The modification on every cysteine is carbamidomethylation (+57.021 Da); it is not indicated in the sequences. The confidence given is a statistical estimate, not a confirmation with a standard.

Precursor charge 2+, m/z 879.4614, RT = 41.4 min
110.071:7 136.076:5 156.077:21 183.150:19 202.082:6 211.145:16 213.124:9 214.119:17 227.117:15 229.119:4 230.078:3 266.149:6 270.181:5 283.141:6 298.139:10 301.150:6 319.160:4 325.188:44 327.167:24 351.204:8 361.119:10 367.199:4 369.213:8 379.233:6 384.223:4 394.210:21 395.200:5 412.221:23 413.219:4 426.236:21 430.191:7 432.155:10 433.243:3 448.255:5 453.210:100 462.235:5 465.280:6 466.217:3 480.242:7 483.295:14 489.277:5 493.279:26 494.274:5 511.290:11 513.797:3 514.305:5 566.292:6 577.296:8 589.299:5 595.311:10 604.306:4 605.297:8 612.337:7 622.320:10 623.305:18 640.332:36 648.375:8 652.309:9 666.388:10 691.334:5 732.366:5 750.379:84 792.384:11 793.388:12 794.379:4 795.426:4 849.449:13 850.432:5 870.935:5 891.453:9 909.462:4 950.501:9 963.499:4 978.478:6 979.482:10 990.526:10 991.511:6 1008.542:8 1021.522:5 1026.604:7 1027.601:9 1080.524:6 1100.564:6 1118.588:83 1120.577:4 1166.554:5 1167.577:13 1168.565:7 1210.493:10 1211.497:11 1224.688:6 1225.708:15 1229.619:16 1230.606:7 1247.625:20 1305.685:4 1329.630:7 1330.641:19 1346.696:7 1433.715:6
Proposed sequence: PLNSVEPATVPSIPEAH
Assignment confidence: 0.99
Alternative assignments: -
Molecular formula: C78H124N20O26
Protein match: Mediator of RNA polymerase II transcription subunit 13 (MED13, Q9UHV7)
Location: 1053-1069
Taxon: Homo sapiens
Peak assignments:
156.077: y1 +H
227.117: y2 +A
453.210: y4 +PE
566.292: y5 +I
750.379: y7 +PS
849.449: y8 +V
950.501: y9 +T
1021.522: y10 +A
1118.588: y11 +P
1247.625: y12 +E
1346.696: y13 +V
1433.715: y14 +S
211.145: b2 +PL
325.188: b3 +N
412.221: b4 +S
511.290: b5 +V
640.332: b6 +E
909.462: b9 +PAT
1008.542: b10 +V
732.366: y7-H2O
1100.564: y11-H2O
1229.619: y12-H2O
394.210: b4-H2O
395.200: b4-NH3
493.279: b5-H2O
622.320: b6-H2O
623.305: b6-NH3
891.453: b9-H2O
990.526: b10-H2O
991.511: b10-NH3
183.150: a2
384.223: a4
483.295: a5
612.337: a6
870.935: p-NH3(2+)
202.082: int. NS
229.119: int. VE
283.141: int. NSV-H2O
298.139: int. EPA
301.150: int. NSV
369.213: int. PATV
430.191: int. NSVE
595.311: int. PSIPEA
110.071: Imm-H

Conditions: This sample is of Homo sapiens origin. The fragmentation method was HCD.